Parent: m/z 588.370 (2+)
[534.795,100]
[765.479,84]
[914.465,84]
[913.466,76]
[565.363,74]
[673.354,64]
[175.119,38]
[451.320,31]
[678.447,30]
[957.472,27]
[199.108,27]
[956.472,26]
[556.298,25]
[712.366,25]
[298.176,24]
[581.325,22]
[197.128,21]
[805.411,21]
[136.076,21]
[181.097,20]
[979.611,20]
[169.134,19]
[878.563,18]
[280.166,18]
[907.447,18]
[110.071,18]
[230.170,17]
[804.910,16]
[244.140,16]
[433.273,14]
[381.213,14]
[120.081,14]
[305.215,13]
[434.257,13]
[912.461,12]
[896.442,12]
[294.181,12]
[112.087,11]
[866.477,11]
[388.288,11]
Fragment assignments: 451.320 [y1] | 565.363 [y2] | 678.447 [y3] | 765.479 [y4] | 878.563 [y5] | 979.611 [y6] | 197.128 [b2] | 298.176 [b3] | 280.166 [b3-H2O] | 169.134 [a2] | 305.215 [whole tag]
Proposed sequence: VPTISINK(tmtpro) (prob. 0.99)
PTMs: a TMTpro tag on K8
Chemical formula: C47[13C]7H95N11[15N]2O15
Cleavages seen: 6 of 7
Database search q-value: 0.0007

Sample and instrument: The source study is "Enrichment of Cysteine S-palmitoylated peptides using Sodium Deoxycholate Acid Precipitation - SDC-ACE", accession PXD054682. Species in the dataset: Acyrthosiphon pisum and Mus musculus. Sample conditions: material: tissue membrane protein fraction (pooled TMT mix of six tissues); tmt channels: kidney, heart, brain, liver, brown adipose tissue, white adipose tissue (2 replicates each), tissue mixture; extract: SDC-ACE enriched de-palmitoylated peptides; method: TMTpro labelling, high pH RP fractionation, Orbitrap Exploris 480, HCD; fraction: high pH fraction 04. The proteins had been digested by trypsin. Fragment ions were generated by HCD.